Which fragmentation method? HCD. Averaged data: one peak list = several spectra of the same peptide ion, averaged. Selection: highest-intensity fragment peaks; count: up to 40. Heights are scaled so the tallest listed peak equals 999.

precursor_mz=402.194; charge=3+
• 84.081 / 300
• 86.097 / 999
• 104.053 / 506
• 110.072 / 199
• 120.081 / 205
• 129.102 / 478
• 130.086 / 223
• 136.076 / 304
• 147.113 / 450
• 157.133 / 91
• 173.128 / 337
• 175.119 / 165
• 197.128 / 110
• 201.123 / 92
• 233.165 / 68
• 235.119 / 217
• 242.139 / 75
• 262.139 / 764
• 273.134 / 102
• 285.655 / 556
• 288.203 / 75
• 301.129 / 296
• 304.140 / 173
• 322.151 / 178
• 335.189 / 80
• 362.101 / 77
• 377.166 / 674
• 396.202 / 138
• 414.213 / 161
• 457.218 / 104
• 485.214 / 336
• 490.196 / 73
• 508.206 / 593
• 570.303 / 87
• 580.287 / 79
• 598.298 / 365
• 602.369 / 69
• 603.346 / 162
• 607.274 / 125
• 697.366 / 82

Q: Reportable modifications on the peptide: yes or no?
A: Yes. The peptide carries the following: deamidation on N8.

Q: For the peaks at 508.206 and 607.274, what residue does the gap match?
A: The spacing comes out at 99.068. That corresponds to valine (V), residue mass 99.068.

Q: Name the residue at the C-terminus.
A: Lysine, i.e. K.

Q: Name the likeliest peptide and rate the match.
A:
1. SPHYIVMN[Deamidated]DK: secure, 99%

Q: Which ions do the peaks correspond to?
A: {"84.081": "immonium K-NH3", "86.097": "immonium L/I", "104.053": "immonium M", "110.072": "immonium H", "129.102": "y1-H2O", "130.086": "y1-NH3", "136.076": "immonium Y", "147.113": "y1", "235.119": "internal PH", "262.139": "y2", "273.134": "internal HY-CO", "301.129": "internal HY", "304.140": "y5(2+)", "322.151": "b3", "362.101": "internal MN[Deamidated]D", "377.166": "y3", "414.213": "internal HYI", "457.218": "a4", "485.214": "b4", "490.196": "y4-H2O", "508.206": "y4", "570.303": "a5", "580.287": "b5-H2O", "598.298": "b5", "607.274": "y5", "697.366": "b6"}

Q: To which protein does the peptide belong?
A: Glutamate/gamma-aminobutyrate antiporter (gadC, P63235), residues 500 to 509.